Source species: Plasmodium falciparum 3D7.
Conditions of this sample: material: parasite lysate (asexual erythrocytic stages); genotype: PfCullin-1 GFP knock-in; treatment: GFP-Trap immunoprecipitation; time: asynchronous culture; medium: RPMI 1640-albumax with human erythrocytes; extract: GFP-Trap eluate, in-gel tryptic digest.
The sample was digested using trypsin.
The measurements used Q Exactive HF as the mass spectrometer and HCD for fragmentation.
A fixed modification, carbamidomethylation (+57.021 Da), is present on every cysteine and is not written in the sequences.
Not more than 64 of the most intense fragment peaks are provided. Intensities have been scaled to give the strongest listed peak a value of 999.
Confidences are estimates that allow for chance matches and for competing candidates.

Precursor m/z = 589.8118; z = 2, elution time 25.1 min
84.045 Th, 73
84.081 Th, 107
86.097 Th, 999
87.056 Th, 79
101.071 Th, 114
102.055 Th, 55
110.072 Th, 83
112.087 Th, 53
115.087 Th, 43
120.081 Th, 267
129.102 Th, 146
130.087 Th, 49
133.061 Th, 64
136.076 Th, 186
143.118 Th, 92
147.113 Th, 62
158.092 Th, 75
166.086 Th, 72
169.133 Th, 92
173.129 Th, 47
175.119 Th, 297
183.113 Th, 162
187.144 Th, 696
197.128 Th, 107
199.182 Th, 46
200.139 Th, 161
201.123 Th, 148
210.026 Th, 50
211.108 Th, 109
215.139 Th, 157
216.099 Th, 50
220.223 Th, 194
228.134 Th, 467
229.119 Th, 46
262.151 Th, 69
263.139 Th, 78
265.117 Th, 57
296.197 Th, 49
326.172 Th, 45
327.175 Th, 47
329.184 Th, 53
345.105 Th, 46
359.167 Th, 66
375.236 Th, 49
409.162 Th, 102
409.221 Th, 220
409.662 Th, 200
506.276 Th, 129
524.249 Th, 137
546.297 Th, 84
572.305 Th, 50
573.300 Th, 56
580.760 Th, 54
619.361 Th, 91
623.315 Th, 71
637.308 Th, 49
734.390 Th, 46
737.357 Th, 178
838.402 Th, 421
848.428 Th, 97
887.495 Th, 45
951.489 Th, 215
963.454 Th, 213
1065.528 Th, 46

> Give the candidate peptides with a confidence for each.
LNITNVDAYR [0.99]

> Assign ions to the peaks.
86.097,immonium L/I
87.056,immonium N
112.087,immonium R-17
136.076,immonium Y
158.092,y1-17
175.119,y1
187.144,int(IT-28)
197.128,int(IT-18)
200.139,a2
211.108,b2-17
215.139,int(IT)
216.099,int(TN)
228.134,b2
329.184,int(NIT)
409.221,y3
524.249,y4
623.315,y5
737.357,y6
838.402,y7
951.489,y8
1065.528,y9